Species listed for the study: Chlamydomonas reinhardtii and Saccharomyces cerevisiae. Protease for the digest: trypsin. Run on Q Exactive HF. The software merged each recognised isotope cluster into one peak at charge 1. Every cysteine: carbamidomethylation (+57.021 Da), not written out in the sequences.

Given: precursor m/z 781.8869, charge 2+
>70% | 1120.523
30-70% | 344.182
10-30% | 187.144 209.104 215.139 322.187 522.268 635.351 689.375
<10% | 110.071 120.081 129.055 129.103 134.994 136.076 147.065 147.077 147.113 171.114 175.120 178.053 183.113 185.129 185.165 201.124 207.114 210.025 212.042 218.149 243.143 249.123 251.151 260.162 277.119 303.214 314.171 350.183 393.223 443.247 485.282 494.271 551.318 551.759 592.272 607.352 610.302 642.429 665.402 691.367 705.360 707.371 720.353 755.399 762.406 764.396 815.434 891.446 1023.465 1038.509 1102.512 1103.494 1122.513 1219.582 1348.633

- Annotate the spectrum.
  y1 at 175.12, y2 at 303.21, y6 at 707.37, y9 at 1023.47, y10 at 1120.52, y11 at 1219.58, y11^2 at 610.30, y12 at 1348.63, b2 at 215.14, b3 at 344.18, b4 at 443.25, y10-H2O at 1102.51, y10-NH3 at 1103.49, y10-H2O^2 at 551.76, a2 at 187.14

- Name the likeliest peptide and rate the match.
  TIEVPSNDSSTEKR
Reliability: 99%
Lower-ranked matches: -

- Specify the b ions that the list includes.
  b2, b3 and b4.

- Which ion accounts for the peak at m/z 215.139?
  m/z 215.139 is due to b2, that is, the first 2 residues (TI), charge 1+.

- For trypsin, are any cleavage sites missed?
  1 in total, after K13.

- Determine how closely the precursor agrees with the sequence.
  The calculated m/z is 781.8865, so the error is +0.6 ppm.